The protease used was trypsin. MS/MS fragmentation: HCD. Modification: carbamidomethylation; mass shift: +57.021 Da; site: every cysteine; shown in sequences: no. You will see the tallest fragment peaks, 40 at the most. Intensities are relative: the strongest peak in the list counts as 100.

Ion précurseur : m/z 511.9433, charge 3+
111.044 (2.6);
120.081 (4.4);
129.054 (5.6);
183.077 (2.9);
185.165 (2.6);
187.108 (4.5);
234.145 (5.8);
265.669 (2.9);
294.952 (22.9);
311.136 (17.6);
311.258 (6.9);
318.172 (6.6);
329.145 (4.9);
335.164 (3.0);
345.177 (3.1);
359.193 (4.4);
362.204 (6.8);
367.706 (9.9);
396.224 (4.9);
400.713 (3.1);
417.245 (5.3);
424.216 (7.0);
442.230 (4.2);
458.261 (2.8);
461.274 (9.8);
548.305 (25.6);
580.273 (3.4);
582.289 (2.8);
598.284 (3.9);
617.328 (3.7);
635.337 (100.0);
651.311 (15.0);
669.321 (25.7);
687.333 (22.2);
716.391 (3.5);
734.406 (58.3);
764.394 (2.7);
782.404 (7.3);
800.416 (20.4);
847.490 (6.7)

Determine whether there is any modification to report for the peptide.
No, there is none to report.

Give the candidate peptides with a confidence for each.
EAQISSAIVSSVQSK (99%)

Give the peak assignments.
234.15  y2
362.20  y3
461.27  y4
548.31  y5
635.34  y6
318.17  y6(2+)
734.41  y7
367.71  y7(2+)
847.49  y8
329.15  b3
442.23  b4
687.33  b7
800.42  b8
345.18  y3-NH3
617.33  y6-H2O
716.39  y7-H2O
359.19  y7-NH3(2+)
183.08  b2-H2O
311.14  b3-H2O
424.22  b4-H2O
598.28  b6-H2O
669.32  b7-H2O
782.40  b8-H2O
187.11  internal VS

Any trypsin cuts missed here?
Zero missed sites.

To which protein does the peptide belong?
Splicing factor, suppressor of white-apricot homolog (SFSWAP, Q12872), residues 913 to 927.